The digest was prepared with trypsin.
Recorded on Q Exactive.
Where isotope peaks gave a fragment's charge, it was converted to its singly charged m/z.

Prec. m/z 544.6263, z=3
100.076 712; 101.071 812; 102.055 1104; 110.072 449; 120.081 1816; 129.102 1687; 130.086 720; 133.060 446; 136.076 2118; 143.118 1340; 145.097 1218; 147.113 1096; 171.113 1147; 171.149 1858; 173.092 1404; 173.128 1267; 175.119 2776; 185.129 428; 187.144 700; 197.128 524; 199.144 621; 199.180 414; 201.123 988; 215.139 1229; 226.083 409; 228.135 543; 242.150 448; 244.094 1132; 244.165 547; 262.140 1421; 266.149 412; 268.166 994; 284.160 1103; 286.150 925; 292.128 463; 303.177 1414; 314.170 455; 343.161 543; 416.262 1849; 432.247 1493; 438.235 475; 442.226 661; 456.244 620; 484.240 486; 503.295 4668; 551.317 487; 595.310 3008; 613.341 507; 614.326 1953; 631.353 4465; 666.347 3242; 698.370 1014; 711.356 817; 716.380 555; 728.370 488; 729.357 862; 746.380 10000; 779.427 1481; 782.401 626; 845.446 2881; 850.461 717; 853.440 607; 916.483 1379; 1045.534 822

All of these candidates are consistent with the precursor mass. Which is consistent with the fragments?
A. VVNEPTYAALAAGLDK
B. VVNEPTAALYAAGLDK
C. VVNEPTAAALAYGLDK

Option C. Matched b and y fragment ions: 5 for A, 8 for B and 12 for C.

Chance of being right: 0.99
Annotation:
m/z 102.055: immonium E
m/z 129.102: y1-H2O
m/z 130.086: y1-NH3
m/z 136.076: immonium Y
m/z 147.113: y1
m/z 171.149: a2
m/z 199.144: b2
m/z 262.140: y2
m/z 292.128: internal AYG
m/z 343.161: internal VNE
m/z 432.247: y4
m/z 442.226: b4
m/z 595.310: y5
m/z 666.347: y6
m/z 711.356: b7
m/z 779.427: y7
m/z 782.401: b8
m/z 850.461: y8
m/z 853.440: b9
Probably mixed in: ATITSLEAVDQSLQR [z=3] - b2 173.092, y1 175.119, y2 303.177, y3 416.262, y4 503.295, y5 631.353, b7 716.380, y6 746.380, y7 845.446, y8 916.483